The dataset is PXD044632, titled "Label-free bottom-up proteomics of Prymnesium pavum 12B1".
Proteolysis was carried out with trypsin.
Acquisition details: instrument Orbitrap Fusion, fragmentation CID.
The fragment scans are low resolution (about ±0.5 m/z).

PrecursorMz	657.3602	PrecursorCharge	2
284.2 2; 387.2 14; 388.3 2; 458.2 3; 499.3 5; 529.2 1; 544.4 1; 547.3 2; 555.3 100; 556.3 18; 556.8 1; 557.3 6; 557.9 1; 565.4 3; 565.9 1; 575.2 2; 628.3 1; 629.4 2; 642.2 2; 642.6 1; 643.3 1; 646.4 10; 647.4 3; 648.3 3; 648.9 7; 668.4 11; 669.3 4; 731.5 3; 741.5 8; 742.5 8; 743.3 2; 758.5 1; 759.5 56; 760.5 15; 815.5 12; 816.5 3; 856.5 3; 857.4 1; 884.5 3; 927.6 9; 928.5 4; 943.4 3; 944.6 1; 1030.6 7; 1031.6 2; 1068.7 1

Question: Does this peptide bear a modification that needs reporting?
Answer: Nope.

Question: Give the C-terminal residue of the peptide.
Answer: Arginine, written R.

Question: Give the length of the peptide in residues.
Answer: The peptide is 12 residues long.

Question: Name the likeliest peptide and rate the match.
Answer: ALVSQFIPAPDR
Assignment confidence: 0.99

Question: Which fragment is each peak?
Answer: 387.2 y3 +PDR, 458.2 y4 +A, 555.3 y5 +P, 668.4 y6 +I, 815.5 y7 +F, 943.4 y8 +Q, 1030.6 y9 +S, 565.4 y10++ +V, 284.2 b3 +ALV, 499.3 b5 +SQ, 646.4 b6 +F, 759.5 b7 +I, 856.5 b8 +P, 927.6 b9 +A, 628.3 b6-H2O, 741.5 b7-H2O, 742.5 b7-NH3, 731.5 a7, 648.3 precursor-H2O++, 388.3 y3 iso1, 556.3 y5 iso1, 647.4 b6 iso1, 669.3 y6 iso1, 743.3 b7-NH3 iso1, 760.5 b7 iso1, 816.5 y7 iso1, 857.4 b8 iso1, 928.5 b9 iso1, 944.6 y8 iso1, 1031.6 y9 iso1

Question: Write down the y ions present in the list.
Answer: y3, y4, y5, y6, y7, y8, y9 and y10.

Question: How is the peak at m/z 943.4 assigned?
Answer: Identity of m/z 943.4: y8 - the last 8 residues (QFIPAPDR), charge 1+.

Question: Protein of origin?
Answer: 20 kDa chaperonin, chloroplastic (AB1Y20_011501, A0AB34IG45), residues 159 to 170.